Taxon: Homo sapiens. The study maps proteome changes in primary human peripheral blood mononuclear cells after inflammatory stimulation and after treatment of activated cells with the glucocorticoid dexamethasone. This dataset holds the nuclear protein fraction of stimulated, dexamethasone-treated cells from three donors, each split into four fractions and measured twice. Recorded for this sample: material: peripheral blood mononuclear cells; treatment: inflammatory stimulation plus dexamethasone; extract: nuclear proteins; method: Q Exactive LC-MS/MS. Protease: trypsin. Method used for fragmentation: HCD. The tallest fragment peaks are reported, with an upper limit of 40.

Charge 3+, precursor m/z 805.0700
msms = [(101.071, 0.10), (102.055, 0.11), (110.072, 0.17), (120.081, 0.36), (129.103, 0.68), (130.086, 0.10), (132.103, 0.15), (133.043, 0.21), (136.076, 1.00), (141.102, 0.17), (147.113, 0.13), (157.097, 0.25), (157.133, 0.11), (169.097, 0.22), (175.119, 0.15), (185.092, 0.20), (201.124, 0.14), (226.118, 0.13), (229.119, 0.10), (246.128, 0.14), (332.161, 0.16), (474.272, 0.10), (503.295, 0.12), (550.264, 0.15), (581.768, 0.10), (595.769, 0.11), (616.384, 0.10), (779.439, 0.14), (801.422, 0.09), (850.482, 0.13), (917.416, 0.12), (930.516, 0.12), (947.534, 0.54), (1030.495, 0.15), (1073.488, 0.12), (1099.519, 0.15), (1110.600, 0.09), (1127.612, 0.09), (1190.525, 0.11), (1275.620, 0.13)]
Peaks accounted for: 147.113 (y1) | 503.295 (y4) | 616.384 (y5) | 779.439 (y6) | 850.482 (y7) | 947.534 (y8) | 474.272 (y8^2) | 1110.600 (y9) | 185.092 (b2) | 917.416 (b8) | 1030.495 (b9) | 1190.525 (b10) | 595.769 (b10^2) | 129.103 (y1-H2O) | 130.086 (y1-NH3) | 930.516 (y8-NH3) | 157.097 (a2) | 141.102 (PA-CO internal) | 169.097 (PA internal) | 332.161 (YPA internal) | 101.071 (immonium Q) | 120.081 (immonium F) | 133.043 (immonium C(cam)) | 136.076 (immonium Y)
Putative IDs:
1) SPADQDRFIC(cam)IYPAYLNNKK 0.99
Chemical formula: C108H165N29O32S | Calculated monoisotopic mass: 2412.1896 Da | Precursor error: -0.6 ppm | Explained intensity: 73% | Backbone bonds with an ion: 11 of 19 | Residues whose order the peaks leave open: S1-P2, A3-F8, N17-K19